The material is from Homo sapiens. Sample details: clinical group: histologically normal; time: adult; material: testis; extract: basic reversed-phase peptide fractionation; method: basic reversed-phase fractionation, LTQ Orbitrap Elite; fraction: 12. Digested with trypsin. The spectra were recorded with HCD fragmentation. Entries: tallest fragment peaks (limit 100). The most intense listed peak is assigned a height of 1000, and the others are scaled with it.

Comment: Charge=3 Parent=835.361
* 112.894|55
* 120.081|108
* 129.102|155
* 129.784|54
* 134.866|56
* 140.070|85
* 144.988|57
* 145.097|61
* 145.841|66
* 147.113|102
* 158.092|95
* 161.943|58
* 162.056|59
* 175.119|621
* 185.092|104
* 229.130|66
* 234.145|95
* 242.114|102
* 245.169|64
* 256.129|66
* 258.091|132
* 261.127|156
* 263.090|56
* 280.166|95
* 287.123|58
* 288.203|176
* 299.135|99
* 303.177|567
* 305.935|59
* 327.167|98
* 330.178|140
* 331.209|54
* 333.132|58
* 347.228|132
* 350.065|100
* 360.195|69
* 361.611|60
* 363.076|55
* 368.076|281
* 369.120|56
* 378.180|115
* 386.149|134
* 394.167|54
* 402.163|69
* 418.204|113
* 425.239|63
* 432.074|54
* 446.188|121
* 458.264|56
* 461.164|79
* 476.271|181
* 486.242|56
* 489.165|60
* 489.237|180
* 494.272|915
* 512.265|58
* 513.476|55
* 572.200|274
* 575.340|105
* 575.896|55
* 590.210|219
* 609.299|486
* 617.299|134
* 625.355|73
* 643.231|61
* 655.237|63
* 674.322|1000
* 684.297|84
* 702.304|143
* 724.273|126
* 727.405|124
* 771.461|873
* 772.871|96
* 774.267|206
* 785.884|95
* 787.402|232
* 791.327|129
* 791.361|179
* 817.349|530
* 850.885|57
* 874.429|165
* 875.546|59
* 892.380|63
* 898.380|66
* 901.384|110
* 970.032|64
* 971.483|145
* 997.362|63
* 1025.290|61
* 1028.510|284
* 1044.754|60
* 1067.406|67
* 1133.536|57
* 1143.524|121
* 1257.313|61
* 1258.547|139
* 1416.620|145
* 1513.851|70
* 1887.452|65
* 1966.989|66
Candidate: ATSGEGAQPC[Carbamidomethyl]QGTDDGPSLGAQDQR as its M+1 isotope
Posterior probability: 0.90
Close rivals: -
Elemental formula: C97H155N33O43S | Monoisotopic mass: 2502.0677 Da | Source protein: Ciliary microtubule inner protein 4 (CIMIP4, O43247) | Organism: Homo sapiens | Residues the ladder does not order: A1-E5, G6-Q8, P9-Q11, G12-T13, A21-Q22
Ion assignments: 145.097 a2 | 158.092 y1-NH3 | 175.119 y1 | 242.114 b3-H2O | 299.135 b4-H2O | 303.177 y2 | 386.149 internal-QPC[Carbamidomethyl] | 402.163 internal-QGTD | 418.204 y3 | 446.188 b5 | 486.242 y9 2+ | 617.299 y5 | 674.322 y6 | 684.297 b8-H2O | 702.304 b8 | 787.402 y7 | 874.429 y8 | 892.380 y17-H2O 2+ | 901.384 y17 2+ | 971.483 y9 | 1028.510 y10 | 1143.524 y11 | 1258.547 y12 | 1416.620 y14